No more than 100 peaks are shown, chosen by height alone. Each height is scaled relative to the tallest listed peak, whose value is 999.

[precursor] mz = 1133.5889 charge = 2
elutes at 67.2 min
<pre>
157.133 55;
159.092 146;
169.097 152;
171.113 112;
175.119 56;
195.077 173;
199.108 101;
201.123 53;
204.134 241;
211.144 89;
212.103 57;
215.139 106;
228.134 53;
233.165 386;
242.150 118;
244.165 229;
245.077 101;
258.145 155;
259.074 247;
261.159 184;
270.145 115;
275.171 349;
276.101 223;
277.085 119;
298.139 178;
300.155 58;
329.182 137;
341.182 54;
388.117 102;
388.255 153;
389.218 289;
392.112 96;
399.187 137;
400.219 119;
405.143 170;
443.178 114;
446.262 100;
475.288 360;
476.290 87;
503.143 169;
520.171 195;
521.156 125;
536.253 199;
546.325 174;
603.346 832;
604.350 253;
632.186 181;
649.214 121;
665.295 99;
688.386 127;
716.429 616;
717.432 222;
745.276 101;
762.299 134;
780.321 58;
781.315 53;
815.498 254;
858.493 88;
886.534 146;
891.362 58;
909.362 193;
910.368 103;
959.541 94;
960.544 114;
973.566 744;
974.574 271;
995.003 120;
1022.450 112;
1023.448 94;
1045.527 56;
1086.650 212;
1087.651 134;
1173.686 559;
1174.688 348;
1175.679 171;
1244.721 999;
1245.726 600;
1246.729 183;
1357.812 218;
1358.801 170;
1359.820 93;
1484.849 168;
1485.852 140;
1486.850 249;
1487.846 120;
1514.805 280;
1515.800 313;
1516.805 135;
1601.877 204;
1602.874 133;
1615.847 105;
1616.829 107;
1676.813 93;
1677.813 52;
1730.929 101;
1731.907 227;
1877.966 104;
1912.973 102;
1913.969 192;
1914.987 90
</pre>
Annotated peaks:
- 171.113: internal IG
- 201.123: internal SL
- 204.134: y2
- 233.165: a2
- 242.150: internal IQ
- 245.077: internal ED
- 258.145: y3-NH3
- 259.074: internal M(ox)E-H2O
- 261.159: b2
- 275.171: y3
- 276.101: internal QM(ox)
- 277.085: internal M(ox)E
- 329.182: internal IGAS
- 388.255: y4
- 389.218: b3
- 392.112: internal M(ox)ED
- 405.143: internal QM(ox)E
- 475.288: y5
- 476.290: y5+i
- 520.171: internal QM(ox)ED
- 521.156: internal M(ox)EDE
- 536.253: b4
- 546.325: y6
- 603.346: y7
- 604.350: y7+i
- 665.295: b5
- 716.429: y8
- 717.432: y8+i
- 780.321: b6
- 891.362: b7-H2O
- 909.362: b7
- 910.368: b7+i
- 995.003: y20-NH3^2
- 1022.450: b8
- 1023.448: b8+i
- 1086.650: y12
- 1087.651: y12+i
- 1173.686: y13
- 1174.688: y13+i
- 1244.721: y14
- 1245.726: y14+i
- 1246.729: y14+2i
- 1357.812: y15
- 1486.850: y16
- 1487.846: y16+i
- 1601.877: y17
- 1602.874: y17+i
- 1730.929: y18
- 1877.966: y19
Peptide call: FIQM(ox)EDEIASVSAIIGASLAGK
Certainty: 0.99
Modifications: oxidation on M4
Monoisotopic mass: 2265.1562 Da
Intensity explained: 61%
Backbone bonds with an ion: 16 of 21
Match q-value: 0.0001
Stretches of unproven order: F1-I2, V11-I14, G21-K22

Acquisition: Sample conditions: organism: SEM1b microbial consortium (Ruminiclostridium thermocellum, Coprothermobacter proteolyticus, Methanothermobacter thermautotrophicus and others); material: cells from culture; medium: spruce cellulose medium; time: 23 h. Digestion was done with trypsin. Spectra were recorded on Q Exactive using HCD fragmentation.